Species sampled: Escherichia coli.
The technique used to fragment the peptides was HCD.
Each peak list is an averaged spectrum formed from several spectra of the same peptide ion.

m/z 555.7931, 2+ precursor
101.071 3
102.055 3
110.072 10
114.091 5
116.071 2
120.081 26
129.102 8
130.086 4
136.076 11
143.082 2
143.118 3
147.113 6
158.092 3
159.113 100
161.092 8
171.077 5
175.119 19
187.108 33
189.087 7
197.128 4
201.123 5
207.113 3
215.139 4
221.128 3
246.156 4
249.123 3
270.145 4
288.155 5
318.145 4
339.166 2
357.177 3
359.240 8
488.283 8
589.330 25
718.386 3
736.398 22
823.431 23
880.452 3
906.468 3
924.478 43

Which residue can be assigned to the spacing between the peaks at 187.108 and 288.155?
The interval measures 101.047 and matches threonine (T), residue mass 101.048.

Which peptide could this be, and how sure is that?
SVTSFTELAR
Est. probability: 99%

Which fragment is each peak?
E immonium 102.055
F immonium 120.081
y1-NH3 158.092
a2 159.113
int TS-CO 161.092
int TS-H2O 171.077
y1 175.119
b2 187.108
int TS 189.087
int VT 201.123
int FT-CO 221.128
y2 246.156
int FT 249.123
b3-H2O 270.145
b3 288.155
b4-H2O 357.177
y3 359.240
y4 488.283
y5 589.330
y6-H2O 718.386
y6 736.398
y7 823.431
y8-H2O 906.468
y8 924.478

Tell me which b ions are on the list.
b2 and b3.

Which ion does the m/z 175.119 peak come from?
The ion y1 accounts for m/z 175.119: the last residue (R), charge 1+.

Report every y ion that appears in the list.
y1, y2, y3, y4, y5, y6, y7 and y8.